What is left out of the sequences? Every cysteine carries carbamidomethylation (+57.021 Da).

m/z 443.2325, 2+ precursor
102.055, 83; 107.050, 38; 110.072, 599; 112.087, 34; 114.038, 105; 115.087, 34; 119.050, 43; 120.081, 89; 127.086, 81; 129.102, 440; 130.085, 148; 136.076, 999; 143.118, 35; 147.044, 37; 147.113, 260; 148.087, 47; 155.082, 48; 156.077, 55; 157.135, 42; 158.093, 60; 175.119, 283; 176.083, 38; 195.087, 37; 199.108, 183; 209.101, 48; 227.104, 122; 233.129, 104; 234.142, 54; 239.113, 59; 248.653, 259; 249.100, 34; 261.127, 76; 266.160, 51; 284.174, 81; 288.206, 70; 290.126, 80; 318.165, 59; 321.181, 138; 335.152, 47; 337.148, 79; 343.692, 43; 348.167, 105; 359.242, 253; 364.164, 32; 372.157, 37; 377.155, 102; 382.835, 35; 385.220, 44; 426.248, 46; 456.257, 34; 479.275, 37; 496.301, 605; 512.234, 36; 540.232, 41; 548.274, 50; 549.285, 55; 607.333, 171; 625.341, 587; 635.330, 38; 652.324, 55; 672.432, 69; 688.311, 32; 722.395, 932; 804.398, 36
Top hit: YPEHAIR 99%
PTMs: none
Elemental formula: C40H60N12O11
Mass error: -0.0 ppm
Backbone bonds with an ion: 6 of 6
Precursor neutral mass: 884.450 Da
Order not fixed by the main ion series: none
Fragment assignments:
| m/z | ion |
|---|---|
| 175.119 | y1 +R |
| 288.206 | y2 +I |
| 359.242 | y3 +A |
| 496.301 | y4 +H |
| 248.653 | y4^2 |
| 625.341 | y5 +E |
| 722.395 | y6 +P |
| 261.127 | b2 +YP |
| 158.093 | y1-17 |
| 479.275 | y4-17 |
| 607.333 | y5-18 |
| 372.157 | b3-18 |
| 233.129 | a2 |
| 199.108 | internal PE-28 |
| 227.104 | internal PE |
| 364.164 | internal PEH |
| 102.055 | imm. E |
| 110.072 | imm. H |
| 112.087 | imm. R-17 |
| 136.076 | imm. Y |

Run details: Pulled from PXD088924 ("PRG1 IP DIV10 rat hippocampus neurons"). Species sampled: Rattus norvegicus. Conditions of this sample: material: primary hippocampal neurons, immunoprecipitate; time: 10 days in vitro. The peptides come from proteins digested with trypsin. Note that the instrument was Q Exactive HF-X. Where isotope peaks gave a fragment's charge, it was converted to its singly charged m/z.